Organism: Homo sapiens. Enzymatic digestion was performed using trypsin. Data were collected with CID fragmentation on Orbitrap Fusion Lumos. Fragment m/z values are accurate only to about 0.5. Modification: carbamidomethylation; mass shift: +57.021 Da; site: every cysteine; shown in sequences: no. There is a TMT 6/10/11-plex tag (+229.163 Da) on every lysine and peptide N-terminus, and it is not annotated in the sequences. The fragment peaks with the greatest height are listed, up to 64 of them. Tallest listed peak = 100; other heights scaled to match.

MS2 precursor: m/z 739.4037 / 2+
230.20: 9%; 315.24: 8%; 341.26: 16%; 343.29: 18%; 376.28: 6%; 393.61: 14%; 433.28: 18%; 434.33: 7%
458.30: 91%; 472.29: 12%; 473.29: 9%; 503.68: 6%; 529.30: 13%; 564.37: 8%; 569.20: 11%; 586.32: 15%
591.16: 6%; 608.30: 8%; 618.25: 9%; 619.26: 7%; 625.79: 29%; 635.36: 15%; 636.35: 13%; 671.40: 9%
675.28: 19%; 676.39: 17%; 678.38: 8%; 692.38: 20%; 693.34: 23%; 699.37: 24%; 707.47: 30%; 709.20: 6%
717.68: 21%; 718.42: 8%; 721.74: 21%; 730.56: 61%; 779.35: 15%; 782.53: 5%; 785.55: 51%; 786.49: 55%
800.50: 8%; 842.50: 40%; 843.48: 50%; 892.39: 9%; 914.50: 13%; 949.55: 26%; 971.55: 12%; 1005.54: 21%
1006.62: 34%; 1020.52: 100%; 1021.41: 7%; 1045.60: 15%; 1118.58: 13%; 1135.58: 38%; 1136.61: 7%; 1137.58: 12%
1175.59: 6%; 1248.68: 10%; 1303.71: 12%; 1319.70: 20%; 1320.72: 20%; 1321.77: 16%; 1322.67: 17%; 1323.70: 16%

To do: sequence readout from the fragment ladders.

Converting the precursor at m/z 739.4037 (2+) to neutral mass gives 1476.793 Da.

y series, C-terminal residue first, counted from water plus a proton (19.018):
y? 564.37: +545.35 = a gap of unknown composition
y? 678.38: +114.01 = N
y? 779.35: +100.97 = T
y? 892.39: +113.04 = L/I
y? 949.55: +57.16 = G
y? 1020.52: +70.97 = A
y? 1135.58: +115.06 = D
What remains between the final y ion and the whole peptide (MH+)? 342.22 = L/I with the terminal +229.16

Starting from a proton (1.007), the b series reads from the N-terminus:
b1 343.29: +342.28 = L/I with the terminal +229.16
b2 458.30: +115.01 = D
b3 529.30: +71.00 = A
b4 586.32: +57.02 = G
b5 699.37: +113.05 = L/I
b6 800.50: +101.13 = T
b7 914.50: +114.00 = N
b8 971.55: +57.05 = G
b9 1118.58: +147.03 = F
b10 1175.59: +57.01 = G
b? 1303.71: +128.12 = maybe Q, or A + G; order not shown
Subtract the last b ion from the whole peptide (MH+, less water): 156.08 = R

These singly charged ions give only part of the sequence: LDAGLTNGFG[128.12 Da]R. L is written for L/I.

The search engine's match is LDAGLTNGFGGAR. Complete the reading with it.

128.12 Da is GA, whose residues add up to 128.059.
The peptide's calculated mass is 1476.789 Da.

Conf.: very strong
Assignments: 1020.52 [y11] | 458.30 [b2] | 730.56 [parent-H2O^2] | 1135.58 [y12] | 949.55 [y10] | 699.37 [b5] | 343.29 [b1] | 779.35 [y8] | 586.32 [b4] | 914.50 [b7] | 529.30 [b3] | 1118.58 [b9] | 1303.71 [b12] | 971.55 [b8] | 671.40 [a5] | 892.39 [y9] | 678.38 [y7] | 315.24 [a1] | 800.50 [b6] | 564.37 [y6] | 1136.61 [y12 M+1] | 1021.41 [y11 M+1] | 1175.59 [b10] | 782.53 [b6-H2O]